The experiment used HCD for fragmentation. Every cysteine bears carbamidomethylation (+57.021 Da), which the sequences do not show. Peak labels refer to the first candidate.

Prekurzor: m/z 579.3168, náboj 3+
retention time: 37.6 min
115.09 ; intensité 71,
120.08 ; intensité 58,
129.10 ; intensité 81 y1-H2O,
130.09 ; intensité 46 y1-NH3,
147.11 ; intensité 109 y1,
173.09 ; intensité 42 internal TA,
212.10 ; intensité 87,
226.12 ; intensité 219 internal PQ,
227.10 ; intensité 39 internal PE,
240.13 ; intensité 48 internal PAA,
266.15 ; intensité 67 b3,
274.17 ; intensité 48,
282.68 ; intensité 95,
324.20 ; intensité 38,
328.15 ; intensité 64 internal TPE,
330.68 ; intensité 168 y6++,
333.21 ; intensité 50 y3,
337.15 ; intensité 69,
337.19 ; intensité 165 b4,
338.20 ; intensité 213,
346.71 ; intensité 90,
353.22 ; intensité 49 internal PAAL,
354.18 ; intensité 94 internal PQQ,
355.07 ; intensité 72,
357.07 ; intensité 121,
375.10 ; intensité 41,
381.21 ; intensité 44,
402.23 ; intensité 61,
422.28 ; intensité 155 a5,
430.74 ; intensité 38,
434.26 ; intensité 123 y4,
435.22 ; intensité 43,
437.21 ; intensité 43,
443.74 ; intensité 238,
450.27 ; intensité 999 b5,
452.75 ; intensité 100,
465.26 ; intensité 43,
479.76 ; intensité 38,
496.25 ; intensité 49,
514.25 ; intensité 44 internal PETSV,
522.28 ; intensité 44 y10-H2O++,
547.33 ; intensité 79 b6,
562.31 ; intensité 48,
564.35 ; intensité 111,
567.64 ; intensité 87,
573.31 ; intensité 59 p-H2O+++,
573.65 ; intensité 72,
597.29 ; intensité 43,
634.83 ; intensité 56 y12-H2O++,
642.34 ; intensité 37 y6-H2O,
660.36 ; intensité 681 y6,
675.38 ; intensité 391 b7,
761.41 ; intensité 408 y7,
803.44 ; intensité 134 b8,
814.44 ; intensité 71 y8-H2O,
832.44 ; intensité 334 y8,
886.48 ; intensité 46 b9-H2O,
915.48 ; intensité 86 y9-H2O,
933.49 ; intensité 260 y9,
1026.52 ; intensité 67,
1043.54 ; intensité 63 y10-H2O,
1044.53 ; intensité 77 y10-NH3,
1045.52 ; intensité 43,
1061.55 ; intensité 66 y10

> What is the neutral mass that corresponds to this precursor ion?
Result 1734.929 Da; calc: (m/z − 1.00728) × 3.

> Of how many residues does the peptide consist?
Peptide length = 17 residues.

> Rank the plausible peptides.
PPAALPQQTATPETSVK, 0.99

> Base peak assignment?
What appears at m/z 450.27 is b5, namely the first 5 residues (PPAAL), charge 1+.

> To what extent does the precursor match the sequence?
The error is +7.7 ppm, given a calculated m/z of 579.3123.